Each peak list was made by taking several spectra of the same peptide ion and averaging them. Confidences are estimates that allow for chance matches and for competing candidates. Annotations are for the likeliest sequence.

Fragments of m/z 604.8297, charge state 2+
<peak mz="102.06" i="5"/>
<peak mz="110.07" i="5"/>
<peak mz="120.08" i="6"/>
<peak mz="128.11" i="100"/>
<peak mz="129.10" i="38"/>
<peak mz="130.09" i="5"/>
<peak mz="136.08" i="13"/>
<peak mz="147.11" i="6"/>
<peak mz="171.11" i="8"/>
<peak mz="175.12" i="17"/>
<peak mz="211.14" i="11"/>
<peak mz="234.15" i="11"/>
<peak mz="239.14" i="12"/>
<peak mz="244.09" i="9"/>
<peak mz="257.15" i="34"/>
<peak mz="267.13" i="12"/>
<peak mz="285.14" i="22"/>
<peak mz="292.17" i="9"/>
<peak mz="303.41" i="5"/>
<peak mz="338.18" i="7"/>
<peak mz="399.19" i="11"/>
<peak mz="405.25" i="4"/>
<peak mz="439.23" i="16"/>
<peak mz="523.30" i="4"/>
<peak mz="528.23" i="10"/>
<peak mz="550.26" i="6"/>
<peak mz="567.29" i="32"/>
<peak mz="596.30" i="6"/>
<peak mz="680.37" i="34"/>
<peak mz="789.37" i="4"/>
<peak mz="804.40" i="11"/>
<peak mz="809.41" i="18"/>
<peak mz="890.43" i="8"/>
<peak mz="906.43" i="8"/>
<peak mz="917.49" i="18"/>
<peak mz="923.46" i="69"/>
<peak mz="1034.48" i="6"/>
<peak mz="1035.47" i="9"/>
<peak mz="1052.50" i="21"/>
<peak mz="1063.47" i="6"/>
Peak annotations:
129.10 y1-H2O
130.09 y1-NH3
136.08 imm(Y)
147.11 y1
234.15 y2
292.17 b2
405.25 b3
523.30 y9++
804.40 y7
917.49 y8
Match: YKINLIDDSK
Estimated confidence: strong
Mods: none; Theoretical neutral mass: 1207.6449 Da; Backbone bonds with an ion: 5 of 9; Order not fixed by the main ion series: N4-D8

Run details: Biological source: Escherichia coli. Ions fragmented via HCD.